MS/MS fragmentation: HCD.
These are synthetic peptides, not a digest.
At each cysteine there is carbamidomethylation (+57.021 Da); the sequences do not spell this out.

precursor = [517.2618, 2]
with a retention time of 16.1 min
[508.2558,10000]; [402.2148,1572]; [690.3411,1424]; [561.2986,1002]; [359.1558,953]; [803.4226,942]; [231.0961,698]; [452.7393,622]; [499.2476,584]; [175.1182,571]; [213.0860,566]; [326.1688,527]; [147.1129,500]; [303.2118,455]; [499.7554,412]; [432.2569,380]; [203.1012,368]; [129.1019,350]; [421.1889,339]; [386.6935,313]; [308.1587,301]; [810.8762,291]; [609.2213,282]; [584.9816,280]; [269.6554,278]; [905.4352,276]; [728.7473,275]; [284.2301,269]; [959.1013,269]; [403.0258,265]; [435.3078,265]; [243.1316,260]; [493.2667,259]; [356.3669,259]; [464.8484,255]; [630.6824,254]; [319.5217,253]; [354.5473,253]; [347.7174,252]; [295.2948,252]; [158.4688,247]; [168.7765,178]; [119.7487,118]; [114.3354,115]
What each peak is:
parent-H2O^2	508.2558
y(6)^2	402.2148
y(5)	690.3411
y(4)	561.2986
y(6)	803.4226
b(2)	231.0961
y(7)^2	452.7393
b(2)-H2O	213.0860
b(3)-H2O	326.1688
y(1)	147.1129
y(2)	303.2118
y(3)	432.2569
a(2)	203.1012
y(1)-H2O	129.1019
internal-LE	243.1316
ID: ETLEEERK (99%)
Modified residues: none
Monoisotopic mass: 1032.5088 Da
Mass error: +0.3 ppm
Share of listed intensity explained: 69%
Bonds covered: 7 of 7
Neutral mass: 1032.509 Da